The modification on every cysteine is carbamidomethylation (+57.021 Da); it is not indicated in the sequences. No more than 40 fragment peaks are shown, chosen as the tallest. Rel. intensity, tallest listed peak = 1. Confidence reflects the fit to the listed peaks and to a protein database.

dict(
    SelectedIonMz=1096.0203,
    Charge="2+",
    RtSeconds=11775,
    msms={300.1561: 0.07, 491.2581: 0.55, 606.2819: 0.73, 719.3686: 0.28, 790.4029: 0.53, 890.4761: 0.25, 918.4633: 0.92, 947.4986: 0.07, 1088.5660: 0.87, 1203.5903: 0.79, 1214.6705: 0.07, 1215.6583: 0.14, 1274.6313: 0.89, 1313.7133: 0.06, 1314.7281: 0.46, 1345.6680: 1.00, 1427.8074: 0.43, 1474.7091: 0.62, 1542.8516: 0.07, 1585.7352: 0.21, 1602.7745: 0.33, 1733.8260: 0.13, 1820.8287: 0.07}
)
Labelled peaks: 300.1561 [b3], 491.2581 [y4], 606.2819 [y5], 719.3686 [y6], 790.4029 [y7], 918.4633 [y8], 1088.5660 [y10], 1203.5903 [y11], 1274.6313 [y12], 1345.6680 [y13], 1474.7091 [y14], 1585.7352 [b16], 1602.7745 [y15], 1733.8260 [y16], 1820.8287 [y17]
Candidates, best first:
* GLEASMQEAADGIQALDTQSR, probability 99%
Modifications: none
Formula: C88H147N27O36S
Calculated monoisotopic mass: 2190.0223 Da
Share of listed intensity explained: 84%
Backbone bonds with an ion: 14 of 20
Measured neutral mass: 2190.026 Da
Residues whose order the peaks leave open: G1-E3, G12-I13, T18-R21

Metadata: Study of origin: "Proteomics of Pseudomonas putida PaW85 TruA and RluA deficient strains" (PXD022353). The biological source of the sample is Pseudomonas putida KT2440. The sample: strain: PaW85 (KT2440 isogenic); material: whole cells; genotype: wild type; medium: M9 glucose + casamino acids; time: mid-log phase. Enzymatic digestion was performed using trypsin. Acquisition instrument: LTQ Orbitrap XL.